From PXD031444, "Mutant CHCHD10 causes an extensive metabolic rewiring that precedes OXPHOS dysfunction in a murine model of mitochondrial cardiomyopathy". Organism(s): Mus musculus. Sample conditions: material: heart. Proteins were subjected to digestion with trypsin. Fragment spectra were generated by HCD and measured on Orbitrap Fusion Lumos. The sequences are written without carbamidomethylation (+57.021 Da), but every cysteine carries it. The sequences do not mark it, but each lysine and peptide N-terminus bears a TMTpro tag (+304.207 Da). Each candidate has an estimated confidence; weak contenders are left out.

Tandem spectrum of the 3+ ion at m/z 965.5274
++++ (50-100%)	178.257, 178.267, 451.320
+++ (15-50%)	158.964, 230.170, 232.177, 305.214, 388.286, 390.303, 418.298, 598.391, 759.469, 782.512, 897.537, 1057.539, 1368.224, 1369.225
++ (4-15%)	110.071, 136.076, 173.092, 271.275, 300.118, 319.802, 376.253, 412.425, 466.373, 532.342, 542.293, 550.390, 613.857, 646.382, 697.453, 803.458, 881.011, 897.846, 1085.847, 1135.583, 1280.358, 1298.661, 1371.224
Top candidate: LNNLTCDESDVKDLAFK, probability 99%
Chemical formula: C108[13C]21H211N25[15N]6O40S
Monoisotopic mass: 2893.5677 Da
Mass error: -2.5 ppm
Share of listed intensity explained: 35%
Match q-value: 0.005
Source protein: Elongator complex protein 4 (Elp4, Q9ER73)
Position in protein: 354-370
Taxon: Mus musculus
Residues the ladder does not order: T5-D7, E8-K12, L14-A15
What each peak is:
305.214 → intact tag
390.303 → a1
418.298 → b1
451.320 → y1
532.342 → b2
598.391 → y2
646.382 → b3
759.469 → b4
782.512 → y4
897.537 → y5
1135.583 → b7